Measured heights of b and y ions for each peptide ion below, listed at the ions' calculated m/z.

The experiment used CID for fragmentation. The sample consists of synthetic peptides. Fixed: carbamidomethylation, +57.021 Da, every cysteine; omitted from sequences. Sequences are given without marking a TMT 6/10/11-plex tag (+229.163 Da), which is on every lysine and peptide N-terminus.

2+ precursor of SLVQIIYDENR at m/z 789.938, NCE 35
289.16 (43) [y2]
317.20 (20) [b1]
348.65 (2) [y5++]
418.20 (55) [y3]
430.29 (40) [b2]
529.35 (52) [b3]
533.23 (22) [y4]
575.30 (2) [y9++]
631.84 (12) [y10++]
657.41 (70) [b4]
696.29 (30) [y5]
770.50 (92) [b5]
809.38 (38) [y6]
883.58 (67) [b6]
922.46 (25) [y7]
1046.64 (22) [b7]
1050.52 (52) [y8]
1149.59 (45) [y9]
1161.67 (100) [b8]
1262.67 (15) [y10]
1290.71 (32) [b9]
1404.76 (25) [b10]

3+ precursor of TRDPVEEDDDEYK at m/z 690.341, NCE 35
244.16 (5) [b2++]
301.68 (41) [b3++]
331.22 (3) [b1]
350.20 (1) [b4++]
376.28 (25) [y1]
399.74 (14) [b5++]
464.26 (15) [b6++]
487.32 (3) [b2]
507.23 (2) [y6++]
528.78 (12) [b7++]
539.34 (39) [y2]
571.76 (3) [y7++]
586.29 (100) [b8++]
602.35 (30) [b3]
636.28 (9) [y8++]
643.81 (99) [b9++]
668.38 (59) [y3]
701.32 (59) [b10++]
734.34 (10) [y10++]
765.84 (17) [b11++]
783.41 (45) [y4]
791.85 (2) [y11++]
798.47 (7) [b5]
847.37 (10) [b12++]
869.90 (2) [y12++]
898.44 (32) [y5]
927.51 (4) [b6]
1013.46 (10) [y6]
1056.55 (2) [b7]
1142.51 (5) [y7]
1171.58 (2) [b8]
1271.55 (3) [y8]
1401.63 (1) [b10]
1467.67 (7) [y10]

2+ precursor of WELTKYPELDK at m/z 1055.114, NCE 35
376.28 (69) [y1]
416.25 (10) [b1]
491.30 (9) [y2]
545.29 (28) [b2]
558.84 (3) [b5++]
604.39 (24) [y3]
640.38 (7) [b6++]
658.38 (17) [b3]
675.91 (6) [y7++]
688.90 (2) [b7++]
726.43 (6) [y8++]
733.43 (5) [y4]
753.42 (15) [b8++]
759.42 (12) [b4]
782.97 (30) [y9++]
809.97 (4) [b9++]
830.48 (100) [y5]
847.49 (18) [y10++]
867.48 (85) [b10++]
993.55 (68) [y6]
1116.68 (62) [b5]
1279.75 (85) [b6]
1350.80 (19) [y7]
1376.80 (2) [b7]
1451.85 (19) [y8]
1505.84 (24) [b8]
1564.94 (14) [y9]
1618.92 (11) [b9]
1693.98 (10) [y10]
1733.95 (78) [b10]

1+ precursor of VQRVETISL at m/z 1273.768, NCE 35
457.30 (10) [b2]
562.31 (1) [y5]
613.40 (27) [b3]
712.47 (12) [b4]
817.48 (11) [y7]
841.51 (100) [b5]
942.56 (17) [b6]
945.54 (6) [y8]
1055.64 (42) [b7]
1142.67 (45) [b8]

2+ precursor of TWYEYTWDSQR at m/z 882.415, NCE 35
303.18 (7) [y2]
331.22 (11) [b1]
390.21 (74) [y3]
505.24 (8) [y4]
517.30 (21) [b2]
680.36 (18) [b3]
691.32 (13) [y5]
717.31 (7) [y10++]
792.36 (13) [y6]
809.40 (57) [b4]
955.43 (48) [y7]
972.47 (31) [b5]
1073.51 (23) [b6]
1084.47 (26) [y8]
1247.53 (28) [y9]
1259.59 (7) [b7]
1374.62 (100) [b8]
1433.61 (34) [y10]
1461.65 (5) [b9]
1589.71 (8) [b10]

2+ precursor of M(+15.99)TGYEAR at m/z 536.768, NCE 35
175.12 (7) [y1]
246.16 (100) [y2]
348.67 (2) [y6++]
375.20 (1) [y3]
377.21 (7) [b1]
478.25 (4) [b2]
595.28 (6) [y5]
696.33 (7) [y6]
698.34 (9) [b4]
827.38 (100) [b5]
898.42 (9) [b6]